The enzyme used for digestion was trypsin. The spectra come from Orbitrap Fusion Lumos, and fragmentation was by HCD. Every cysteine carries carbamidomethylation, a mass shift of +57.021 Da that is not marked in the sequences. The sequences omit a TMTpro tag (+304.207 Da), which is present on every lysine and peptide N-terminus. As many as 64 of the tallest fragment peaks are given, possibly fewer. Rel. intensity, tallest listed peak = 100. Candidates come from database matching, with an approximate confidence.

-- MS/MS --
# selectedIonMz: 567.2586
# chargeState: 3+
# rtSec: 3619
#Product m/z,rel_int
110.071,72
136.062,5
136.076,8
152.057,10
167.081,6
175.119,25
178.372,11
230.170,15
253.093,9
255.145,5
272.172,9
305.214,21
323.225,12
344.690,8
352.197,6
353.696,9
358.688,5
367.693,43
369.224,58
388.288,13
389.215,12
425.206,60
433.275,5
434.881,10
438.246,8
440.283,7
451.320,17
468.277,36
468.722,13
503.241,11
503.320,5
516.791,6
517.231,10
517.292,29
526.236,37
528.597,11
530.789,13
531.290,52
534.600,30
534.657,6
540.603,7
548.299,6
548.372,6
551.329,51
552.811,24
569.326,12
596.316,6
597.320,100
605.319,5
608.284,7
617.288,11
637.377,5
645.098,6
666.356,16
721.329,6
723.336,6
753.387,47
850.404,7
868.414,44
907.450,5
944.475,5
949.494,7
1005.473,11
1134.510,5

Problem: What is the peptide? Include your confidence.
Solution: YEHDSDLS(+79.97)PPR (prob. 0.99)

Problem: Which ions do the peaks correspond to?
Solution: {"y_1 +R": 175.119, "y_2 +P": 272.172, "y_3 +P": 369.224, "b_1 +Y": 468.277, "b_2 +E": 597.320, "b_3^2 +H": 367.693, "b_4^2 +D": 425.206, "b_5^2 +S": 468.722, "b_6^2 +D": 526.236, "y_2-NH3": 255.145, "y_3-NH3": 352.197, "y_4-H3PO4": 438.246, "y_5-H3PO4": 551.329, "y_6-H3PO4": 666.356, "y_7-H3PO4": 753.387, "y_8-H3PO4": 868.414, "y_9-H3PO4": 1005.473, "y_9-H3PO4^2": 503.241, "y_10-H3PO4": 1134.510, "b_3-H2O^2": 358.688, "b_6-H2O^2": 517.231, "b_8-H3PO4^2": 617.288, "a_1": 440.283, "a_2": 569.326, "prec-H3PO4^3": 534.600, "int. HD": 253.093, "H immonium": 110.071, "Y immonium": 136.076, "cleaved tag": 305.214}

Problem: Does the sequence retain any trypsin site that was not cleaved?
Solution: None were missed.

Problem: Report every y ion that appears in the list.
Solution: y1, y2 and y3.

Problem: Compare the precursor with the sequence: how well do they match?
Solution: We calculate m/z 567.2598, so the error is -2.1 ppm.